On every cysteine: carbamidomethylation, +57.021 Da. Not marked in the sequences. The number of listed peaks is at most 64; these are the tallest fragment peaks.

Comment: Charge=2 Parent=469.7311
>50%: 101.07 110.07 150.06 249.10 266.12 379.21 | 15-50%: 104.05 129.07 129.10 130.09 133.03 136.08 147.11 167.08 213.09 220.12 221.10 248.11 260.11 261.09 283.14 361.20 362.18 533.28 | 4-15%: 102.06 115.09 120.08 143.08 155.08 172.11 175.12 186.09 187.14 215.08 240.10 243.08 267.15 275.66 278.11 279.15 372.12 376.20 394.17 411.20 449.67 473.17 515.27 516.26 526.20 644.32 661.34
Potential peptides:
- QHLPGQQM (confidence 0.99)
Theoretical neutral mass: 937.4440 Da
Backbone bonds with an ion: 5 of 7
Species: Equus caballus
Ions assigned: 101.07 a1, 104.05 M immonium, 110.07 H immonium, 150.06 y1, 155.08 int. PG, 186.09 int. GQ, 248.11 b2-H2O, 249.10 b2-NH3, 260.11 y2-H2O, 261.09 y2-NH3, 266.12 b2, 267.15 b5++, 278.11 y2, 283.14 int. PGQ, 361.20 b3-H2O, 362.18 b3-NH3, 379.21 b3, 411.20 int. PGQQ, 515.27 b5-H2O, 516.26 b5-NH3, 533.28 b5, 644.32 b6-NH3, 661.34 b6

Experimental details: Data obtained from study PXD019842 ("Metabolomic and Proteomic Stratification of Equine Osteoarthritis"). The sample analysed here came from Equus caballus. Recorded for this sample: material: synovial fluid; extract: ProteoMiner depleted. The peptides come from proteins digested with trypsin. The mass spectrometer was Q Exactive.